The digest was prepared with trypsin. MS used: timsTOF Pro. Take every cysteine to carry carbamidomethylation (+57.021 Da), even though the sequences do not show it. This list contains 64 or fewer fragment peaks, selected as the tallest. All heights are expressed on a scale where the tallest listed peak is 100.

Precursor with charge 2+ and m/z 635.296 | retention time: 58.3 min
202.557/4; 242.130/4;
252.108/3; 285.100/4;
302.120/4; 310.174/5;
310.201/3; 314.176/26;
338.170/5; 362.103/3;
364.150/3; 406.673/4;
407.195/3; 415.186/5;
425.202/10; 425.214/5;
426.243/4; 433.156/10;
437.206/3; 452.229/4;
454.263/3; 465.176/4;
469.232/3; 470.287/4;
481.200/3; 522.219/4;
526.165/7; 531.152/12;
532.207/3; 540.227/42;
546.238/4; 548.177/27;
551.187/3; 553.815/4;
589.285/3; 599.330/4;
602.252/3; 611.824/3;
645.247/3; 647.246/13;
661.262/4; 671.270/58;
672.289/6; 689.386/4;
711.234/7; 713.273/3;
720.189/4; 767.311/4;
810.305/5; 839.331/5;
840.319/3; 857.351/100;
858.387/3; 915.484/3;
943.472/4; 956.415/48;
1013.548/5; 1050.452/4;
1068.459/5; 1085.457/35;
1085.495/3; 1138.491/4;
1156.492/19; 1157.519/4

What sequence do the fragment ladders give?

For the precursor at m/z 635.296 in charge state 2+, the neutral mass is 1268.577 Da.

y series, reading in from the C-terminus, initial value water plus a proton (19.018):
y2 310.174: +291.156 = tentatively K + Y, order unknown
y3 425.202: +115.028 = D
y4 540.227: +115.025 = D
y5 671.270: +131.043 = M
y6 857.351: +186.081 = W
y7 956.415: +99.064 = V
y8 1085.457: +129.042 = E
y9 1156.492: +71.035 = A
Intact peptide (MH+) less the final y ion: 113.09 = L/I

Partial sequence: LAEVWMDD<gap 291.156>. Leu and Ile weigh the same, so both are written L.

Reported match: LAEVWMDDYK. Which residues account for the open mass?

Gap 291.156 -> YK (291.158)
Calculated mass 1268.575 Da; observed 1268.577 Da.

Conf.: high, 99%
What each peak is:
- y2, 310.174
- y3, 425.202
- y4, 540.227
- y5, 671.270
- y6, 857.351
- y7, 956.415
- y8, 1085.457
- y9, 1156.492
- b3, 314.176
- y3-18, 407.195
- y4-18, 522.219
- y6-18, 839.331
- y6-17, 840.319
- y9-18, 1138.491
- int(MDD), 362.103
- int(WMD), 433.156
- int(EVWM), 546.238
- int(WMDD), 548.177